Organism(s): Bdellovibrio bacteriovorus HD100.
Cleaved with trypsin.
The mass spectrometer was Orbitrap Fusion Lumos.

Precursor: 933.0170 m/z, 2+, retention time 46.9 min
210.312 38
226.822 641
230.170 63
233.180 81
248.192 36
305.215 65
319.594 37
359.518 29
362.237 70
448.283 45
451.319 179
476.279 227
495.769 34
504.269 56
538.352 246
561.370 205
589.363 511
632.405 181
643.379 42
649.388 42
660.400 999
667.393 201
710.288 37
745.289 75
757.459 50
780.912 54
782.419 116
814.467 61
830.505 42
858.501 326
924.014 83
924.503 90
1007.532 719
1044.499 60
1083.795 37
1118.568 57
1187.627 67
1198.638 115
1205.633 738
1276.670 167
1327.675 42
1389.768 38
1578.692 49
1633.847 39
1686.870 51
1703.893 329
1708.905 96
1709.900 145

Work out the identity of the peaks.
* 451.319 = y1
* 538.352 = y2
* 667.393 = y3
* 782.419 = y4
* 1007.532 = y6
* 504.269 = y6^2
* 1205.633 = y8
* 1276.670 = y9
* 362.237 = b1
* 476.279 = b2
* 589.363 = b3
* 660.400 = b4
* 757.459 = b5
* 858.501 = b6
* 1198.638 = b9
* 1327.675 = b10
* 649.388 = y3-H2O
* 1187.627 = y8-H2O
* 643.379 = b4-NH3
* 448.283 = a2
* 561.370 = a3
* 632.405 = a4
* 830.505 = a6
* 924.014 = parent-H2O^2
* 924.503 = parent-NH3^2
* 305.215 = whole tag

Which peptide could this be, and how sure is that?
(tmtpro)-GNLAPTPQDESK(tmtpro)
Estimated confidence: secure
Other candidates: nothing close

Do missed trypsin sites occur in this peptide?
No missed cleavages.